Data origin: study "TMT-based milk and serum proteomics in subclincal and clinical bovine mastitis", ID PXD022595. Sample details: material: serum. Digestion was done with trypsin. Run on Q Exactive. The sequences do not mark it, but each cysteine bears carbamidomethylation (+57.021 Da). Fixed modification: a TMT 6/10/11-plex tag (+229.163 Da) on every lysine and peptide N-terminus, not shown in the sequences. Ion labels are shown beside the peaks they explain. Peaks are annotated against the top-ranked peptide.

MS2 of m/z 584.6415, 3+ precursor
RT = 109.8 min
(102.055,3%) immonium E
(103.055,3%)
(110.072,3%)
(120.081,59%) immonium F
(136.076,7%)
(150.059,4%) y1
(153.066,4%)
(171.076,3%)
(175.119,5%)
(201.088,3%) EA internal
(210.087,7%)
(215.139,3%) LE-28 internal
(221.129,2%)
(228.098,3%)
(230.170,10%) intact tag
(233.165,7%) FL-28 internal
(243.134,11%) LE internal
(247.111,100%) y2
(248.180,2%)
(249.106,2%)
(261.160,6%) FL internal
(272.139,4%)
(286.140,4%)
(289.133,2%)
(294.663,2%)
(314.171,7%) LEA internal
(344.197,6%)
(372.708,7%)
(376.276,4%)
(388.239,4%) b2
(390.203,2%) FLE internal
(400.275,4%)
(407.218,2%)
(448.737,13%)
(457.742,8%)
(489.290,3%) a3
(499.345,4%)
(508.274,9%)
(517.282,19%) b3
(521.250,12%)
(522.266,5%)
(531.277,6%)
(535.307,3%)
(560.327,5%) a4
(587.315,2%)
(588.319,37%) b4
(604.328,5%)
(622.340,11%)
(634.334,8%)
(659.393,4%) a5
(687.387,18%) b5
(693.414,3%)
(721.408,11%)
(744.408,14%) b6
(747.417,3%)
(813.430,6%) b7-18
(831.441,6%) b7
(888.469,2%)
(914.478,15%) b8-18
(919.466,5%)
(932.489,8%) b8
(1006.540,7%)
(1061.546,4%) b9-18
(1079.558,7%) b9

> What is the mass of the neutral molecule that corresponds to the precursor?
M = (m/z − 1.00728) × 3 = 1750.903 Da.

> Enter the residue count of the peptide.
15 residues long.

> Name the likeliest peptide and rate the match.
GTEAVGSTFLEAIPM
Probability correct: 0.99

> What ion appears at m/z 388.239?
Peak at m/z 388.239, assigned b2: the first 2 residues (GT), charge 1+.

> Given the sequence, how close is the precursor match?
The calculated m/z is 584.6411, so the error is +0.7 ppm.